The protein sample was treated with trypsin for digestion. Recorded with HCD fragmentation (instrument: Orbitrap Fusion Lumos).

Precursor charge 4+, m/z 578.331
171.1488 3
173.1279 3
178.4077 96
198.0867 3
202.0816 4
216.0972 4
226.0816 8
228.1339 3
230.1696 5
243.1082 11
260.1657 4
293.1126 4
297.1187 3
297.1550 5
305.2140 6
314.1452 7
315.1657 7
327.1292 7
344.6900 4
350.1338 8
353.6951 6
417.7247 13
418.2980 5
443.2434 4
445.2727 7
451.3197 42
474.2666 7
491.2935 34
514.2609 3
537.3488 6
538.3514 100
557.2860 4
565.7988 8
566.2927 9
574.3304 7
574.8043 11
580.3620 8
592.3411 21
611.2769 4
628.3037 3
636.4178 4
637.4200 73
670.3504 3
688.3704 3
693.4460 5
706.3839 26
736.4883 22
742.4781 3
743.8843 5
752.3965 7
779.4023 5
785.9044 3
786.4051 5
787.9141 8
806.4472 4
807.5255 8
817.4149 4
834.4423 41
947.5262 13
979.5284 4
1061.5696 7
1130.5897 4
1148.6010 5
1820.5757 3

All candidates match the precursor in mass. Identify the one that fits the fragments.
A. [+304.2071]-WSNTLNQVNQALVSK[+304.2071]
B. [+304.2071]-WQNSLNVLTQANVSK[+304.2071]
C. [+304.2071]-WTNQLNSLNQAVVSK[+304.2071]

Option: C; peptide: [+304.2071]-WTNQLNSLNQAVVSK[+304.2071]. How many b and y ions match? 5 for A, 4 for B and 12 for C.

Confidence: 99%
Ions assigned:
int(TN-H2O): 198.0867
int(NS): 202.0816
int(TN): 216.0972
int(LN): 228.1339
int(NQ): 243.1082
int(LNS-H2O): 297.1550
tag ion: 305.2140
int(NQA): 314.1452
int(LNS): 315.1657
y1: 451.3197
b1: 491.2935
y2: 538.3514
b2-H2O: 574.3304
b2: 592.3411
y3: 637.4200
b3-H2O: 688.3704
b3: 706.3839
y4: 736.4883
a4: 806.4472
y5: 807.5255
b4-NH3: 817.4149
b4: 834.4423
b5: 947.5262
b6: 1061.5696
b7-H2O: 1130.5897
b7: 1148.6010